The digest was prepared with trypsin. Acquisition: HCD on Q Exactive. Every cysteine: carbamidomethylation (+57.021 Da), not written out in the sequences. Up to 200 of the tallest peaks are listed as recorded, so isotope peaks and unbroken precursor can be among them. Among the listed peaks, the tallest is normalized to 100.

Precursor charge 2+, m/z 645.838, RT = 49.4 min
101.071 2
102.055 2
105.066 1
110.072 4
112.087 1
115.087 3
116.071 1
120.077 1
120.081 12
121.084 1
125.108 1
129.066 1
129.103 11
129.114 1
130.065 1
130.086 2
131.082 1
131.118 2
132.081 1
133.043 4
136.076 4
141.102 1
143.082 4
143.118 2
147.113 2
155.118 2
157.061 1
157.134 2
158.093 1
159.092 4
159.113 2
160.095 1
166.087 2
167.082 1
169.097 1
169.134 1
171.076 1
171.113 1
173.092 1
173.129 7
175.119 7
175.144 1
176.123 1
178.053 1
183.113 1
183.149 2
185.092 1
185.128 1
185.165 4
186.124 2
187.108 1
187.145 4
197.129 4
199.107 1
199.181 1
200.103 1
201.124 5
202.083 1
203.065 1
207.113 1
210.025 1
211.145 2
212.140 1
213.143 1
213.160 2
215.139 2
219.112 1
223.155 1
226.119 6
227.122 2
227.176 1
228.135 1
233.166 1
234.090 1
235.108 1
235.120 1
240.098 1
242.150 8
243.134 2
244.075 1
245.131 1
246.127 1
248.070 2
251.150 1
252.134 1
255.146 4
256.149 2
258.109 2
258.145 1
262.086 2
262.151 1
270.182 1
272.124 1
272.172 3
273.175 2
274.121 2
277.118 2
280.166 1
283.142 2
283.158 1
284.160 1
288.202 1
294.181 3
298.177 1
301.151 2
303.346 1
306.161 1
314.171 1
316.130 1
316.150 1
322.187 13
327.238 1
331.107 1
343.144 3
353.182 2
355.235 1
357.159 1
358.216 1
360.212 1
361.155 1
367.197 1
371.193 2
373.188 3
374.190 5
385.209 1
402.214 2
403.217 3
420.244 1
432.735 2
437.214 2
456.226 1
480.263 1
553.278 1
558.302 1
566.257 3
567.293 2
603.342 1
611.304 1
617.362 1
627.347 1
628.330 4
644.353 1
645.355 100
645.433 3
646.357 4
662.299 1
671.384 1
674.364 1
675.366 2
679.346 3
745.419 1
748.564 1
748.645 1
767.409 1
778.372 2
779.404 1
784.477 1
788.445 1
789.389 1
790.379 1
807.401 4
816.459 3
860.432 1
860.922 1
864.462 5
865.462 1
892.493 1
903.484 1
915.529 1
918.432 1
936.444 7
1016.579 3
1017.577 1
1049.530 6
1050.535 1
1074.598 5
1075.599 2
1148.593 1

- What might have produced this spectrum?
  - AAVLEQLEDFR: 99%

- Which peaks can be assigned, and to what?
  322.187 (y2+); 120.081 (immonium F); 242.150 (b3+); 175.119 (y1+); 936.444 (y7+); 1049.530 (y8+); 807.401 (y6+); 143.082 (b2+); 115.087 (a2+); 679.346 (y5+); 566.257 (y4+); 437.214 (y3+); 101.071 (immonium Q); 353.182 (internal LEQ-H2O); 102.055 (immonium E); 371.193 (internal LEQ); 158.093 (y1-NH3+); 918.432 (y7-H2O+); 790.379 (y6-NH3+); 112.087 (immonium R-NH3); 121.084 (immonium F isotope); 1148.593 (y9+); 176.123 (y1+ isotope); 789.389 (y6-H2O+); 1050.535 (y8+ isotope); 327.238 (a4+); 355.235 (b4+); 129.114 (immonium R)

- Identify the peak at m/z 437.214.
  m/z 437.214 = y3+; the last 3 residues (DFR), charge 1+.

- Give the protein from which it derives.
  Eukaryotic translation initiation factor 3 subunit E (A0A1I8IDE6), residues 49 to 59 (shared; other genes: 4).